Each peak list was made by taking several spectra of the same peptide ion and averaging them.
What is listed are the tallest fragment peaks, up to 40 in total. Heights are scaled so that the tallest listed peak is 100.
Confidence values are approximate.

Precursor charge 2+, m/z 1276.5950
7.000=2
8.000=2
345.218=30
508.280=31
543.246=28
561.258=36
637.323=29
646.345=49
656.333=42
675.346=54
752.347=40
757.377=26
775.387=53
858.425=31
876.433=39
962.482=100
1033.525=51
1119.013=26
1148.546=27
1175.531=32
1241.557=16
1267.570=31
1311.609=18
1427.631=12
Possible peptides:
1. TTGGPFITTSYDYDAPIDEYGLR: secure
Modifications: none
Chemical formula: C115H166N26O40
Theoretical neutral mass: 2551.1755 Da
Share of listed intensity explained: 82%
Backbone bonds with an ion: 12 of 22
Residues the ladder does not order: G3-F6, I7-T8, S10-D12, P16-I17, G21-R23
Fragment matches: 345.218 y3; 508.280 y4; 543.246 b6-H2O; 561.258 b6; 637.323 y5; 656.333 b7-H2O; 752.347 y6; 757.377 b8-H2O; 775.387 b8; 858.425 b9-H2O; 876.433 b9; 962.482 y8; 1033.525 y9; 1148.546 y10; 1175.531 y21++; 1241.557 b12; 1267.570 p-H2O++; 1311.609 y11

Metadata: Sample: Zea mays. Spectra were acquired by CID fragmentation.